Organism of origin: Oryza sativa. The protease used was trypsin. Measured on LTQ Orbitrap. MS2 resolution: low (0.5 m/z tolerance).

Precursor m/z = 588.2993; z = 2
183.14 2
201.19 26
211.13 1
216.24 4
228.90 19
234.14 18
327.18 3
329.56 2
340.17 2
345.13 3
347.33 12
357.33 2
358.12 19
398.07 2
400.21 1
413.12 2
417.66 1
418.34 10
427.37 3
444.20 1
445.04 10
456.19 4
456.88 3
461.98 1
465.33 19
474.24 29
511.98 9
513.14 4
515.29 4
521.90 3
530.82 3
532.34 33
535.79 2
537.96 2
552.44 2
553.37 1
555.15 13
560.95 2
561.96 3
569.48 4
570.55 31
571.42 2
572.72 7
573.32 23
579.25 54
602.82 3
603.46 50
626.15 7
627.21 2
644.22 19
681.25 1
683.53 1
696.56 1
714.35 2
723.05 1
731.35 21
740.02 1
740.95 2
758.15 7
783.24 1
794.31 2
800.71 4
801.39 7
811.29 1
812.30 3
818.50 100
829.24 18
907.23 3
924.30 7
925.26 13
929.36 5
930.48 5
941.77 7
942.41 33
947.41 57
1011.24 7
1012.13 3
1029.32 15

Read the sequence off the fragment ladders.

The precursor, m/z 588.2993 with charge state 2+, has neutral mass 1174.584 Da.

Beginning at water plus a proton (19.018), read the y ions from the C-terminus:
y2 234.14: +215.12 = a mass that would fit K/Q + S, or N + T
y3 347.33: +113.19 = L/I
y4 418.34: +71.01 = A
y5 532.34: +114.00 = N
y6 603.46: +71.12 = A
y7 731.35: +127.89 = K/Q
y8 818.50: +87.15 = S
y9 947.41: +128.91 = E
Intact peptide (MH+) less the final y ion: 228.18 = a mass that would fit D + L/I, or E + V, or M + P, or N + N

b ions read from the N-terminal end; the starting point is a proton (1.007):
b2 228.90: +227.89 = a mass that would fit D + L/I, or E + V, or M + P, or N + N
b3 358.12: +129.22 = E
b4 445.04: +86.92 = S
b5 573.32: +128.28 = K/Q
b6 644.22: +70.90 = A
b7 758.15: +113.93 = N
b8 829.24: +71.09 = A
b9 942.41: +113.17 = L/I
b10 1029.32: +86.91 = S
Gap between the last b ion and the whole peptide (MH+, less water): 128.26 = K/Q

These steps get as far as [227.89]ES(K/Q)ANALS(K/Q), leaving the gaps open. Each L may be isoleucine.

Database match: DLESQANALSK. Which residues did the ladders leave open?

- DL: calculated 228.111, observed 227.89
The peptide's calculated mass is 1174.583 Da.

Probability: 0.99
Peak labels: 201.19 a2 | 216.24 y2-18 | 228.90 b2 | 234.14 y2 | 347.33 y3 | 358.12 b3 | 418.34 y4 | 445.04 b4 | 465.33 y9-18(2+) | 474.24 y9(2+) | 515.29 y5-17 | 530.82 y10(2+) | 532.34 y5 | 555.15 b5-18 | 573.32 b5 | 579.25 precursor-18(2+) | 603.46 y6 | 626.15 b6-18 | 644.22 b6 | 731.35 y7 | 758.15 b7 | 812.30 b8-17 | 818.50 y8 | 829.24 b8 | 924.30 b9-18 | 925.26 b9-17 | 929.36 y9-18 | 942.41 b9 | 947.41 y9 | 1029.32 b10